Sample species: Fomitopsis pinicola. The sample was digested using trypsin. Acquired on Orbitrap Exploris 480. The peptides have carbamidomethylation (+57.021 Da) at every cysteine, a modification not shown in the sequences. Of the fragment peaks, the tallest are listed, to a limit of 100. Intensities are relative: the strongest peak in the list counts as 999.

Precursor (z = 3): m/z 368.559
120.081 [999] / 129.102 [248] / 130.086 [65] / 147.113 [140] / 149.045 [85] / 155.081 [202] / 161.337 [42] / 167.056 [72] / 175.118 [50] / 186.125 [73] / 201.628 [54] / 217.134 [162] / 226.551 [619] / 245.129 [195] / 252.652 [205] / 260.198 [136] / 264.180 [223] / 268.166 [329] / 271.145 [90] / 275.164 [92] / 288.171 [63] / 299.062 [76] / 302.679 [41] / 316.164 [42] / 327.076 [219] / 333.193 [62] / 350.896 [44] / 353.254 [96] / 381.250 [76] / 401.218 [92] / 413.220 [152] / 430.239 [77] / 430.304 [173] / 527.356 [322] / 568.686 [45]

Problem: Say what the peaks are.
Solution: 147.11 y_1 +K, 260.20 y_2 +I, 430.30 y_4 +GL, 527.36 y_5 +P, 264.18 y_5++, 186.13 b_2 +GK, 430.24 b_4 +PF, 129.10 y_1-H2O, 130.09 y_1-NH3, 413.22 b_4-NH3, 155.08 internal-PG, 217.13 internal-PF-CO, 245.13 internal-PF, 268.17 internal-PGL, 381.25 internal-PGLI, 120.08 Imm-F

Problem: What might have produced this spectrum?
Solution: GKPFFPGLIK (0.99)